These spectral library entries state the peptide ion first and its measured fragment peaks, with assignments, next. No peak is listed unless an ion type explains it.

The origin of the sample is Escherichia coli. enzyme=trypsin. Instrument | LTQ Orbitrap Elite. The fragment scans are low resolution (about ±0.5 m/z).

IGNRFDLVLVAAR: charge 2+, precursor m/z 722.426
399.14	15	y(4)-NH3
416.19	18	y(4)
441.10	19	b(4)
512.29	16	y(5)-NH3
529.32	26	y(5)
703.38	100	b(6)
704.47	56	b(6) M+1
713.40	28	parent-H2O^2
741.51	89	y(7)
856.45	52	y(8)
857.52	16	y(8) M+1
915.40	30	b(8)
1003.45	35	y(9)
1004.43	20	y(9) M+1
1028.41	31	b(9)
1198.72	21	b(11)
ID confidence: 99%